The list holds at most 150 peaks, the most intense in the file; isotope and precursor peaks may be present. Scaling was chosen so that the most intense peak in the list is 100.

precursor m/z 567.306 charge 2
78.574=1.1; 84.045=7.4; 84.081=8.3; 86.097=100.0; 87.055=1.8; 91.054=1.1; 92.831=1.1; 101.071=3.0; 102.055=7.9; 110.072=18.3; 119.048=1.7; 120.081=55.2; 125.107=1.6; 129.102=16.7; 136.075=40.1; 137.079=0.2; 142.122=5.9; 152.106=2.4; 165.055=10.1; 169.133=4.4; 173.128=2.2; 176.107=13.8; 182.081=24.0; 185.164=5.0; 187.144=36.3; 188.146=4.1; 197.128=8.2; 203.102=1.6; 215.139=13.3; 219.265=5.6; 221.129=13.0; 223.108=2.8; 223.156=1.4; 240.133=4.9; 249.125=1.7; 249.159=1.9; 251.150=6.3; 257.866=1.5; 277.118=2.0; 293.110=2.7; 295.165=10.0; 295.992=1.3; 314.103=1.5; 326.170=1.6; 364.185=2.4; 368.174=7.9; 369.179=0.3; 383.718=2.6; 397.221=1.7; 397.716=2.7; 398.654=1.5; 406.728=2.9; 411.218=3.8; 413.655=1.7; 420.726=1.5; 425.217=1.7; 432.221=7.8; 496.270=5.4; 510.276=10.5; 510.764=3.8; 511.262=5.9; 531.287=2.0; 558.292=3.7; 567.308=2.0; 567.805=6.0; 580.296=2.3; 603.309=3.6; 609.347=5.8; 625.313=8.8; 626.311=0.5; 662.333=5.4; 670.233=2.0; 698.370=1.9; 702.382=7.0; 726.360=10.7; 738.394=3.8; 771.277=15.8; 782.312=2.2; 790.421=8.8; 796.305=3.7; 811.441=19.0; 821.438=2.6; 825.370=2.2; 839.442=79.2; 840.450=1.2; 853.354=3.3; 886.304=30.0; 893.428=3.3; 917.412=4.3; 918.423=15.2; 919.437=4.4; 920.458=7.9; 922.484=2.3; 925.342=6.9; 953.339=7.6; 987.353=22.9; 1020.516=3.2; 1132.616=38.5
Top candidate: LTEKMVHIY (very high)
Modified residues: none
Bond coverage: 8 of 8
Protein's organism: Homo sapiens
Precursor neutral mass: 1132.597 Da
Order not shown by the fragments: none
Peak identities: {"84.045": "Imm-E-H2O", "84.081": "Imm-K-NH3", "86.097": "Imm-L/I", "102.055": "Imm-E", "110.072": "Imm-H", "136.075": "Imm-Y", "137.079": "Imm-Y 13C", "182.081": "y1", "187.144": "a2", "188.146": "a2 13C", "197.128": "b2-H2O", "215.139": "b2", "223.156": "internal HI-CO", "251.150": "internal HI", "295.165": "y2", "326.170": "b3-H2O", "368.174": "internal MVH", "369.179": "internal MVH 13C", "411.218": "b7-H2O²⁺", "432.221": "y3", "496.270": "internal KMVH", "510.764": "y8²⁺", "531.287": "y4", "558.292": "parent-H2O²⁺", "603.309": "b5", "662.333": "y5", "702.382": "b6", "790.421": "y6", "821.438": "b7-H2O", "839.442": "b7", "840.450": "b7 13C", "1020.516": "y8"}

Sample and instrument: Biological source: Homo sapiens. Enzyme: none (no digestion step). Instrument of acquisition: orbitrap.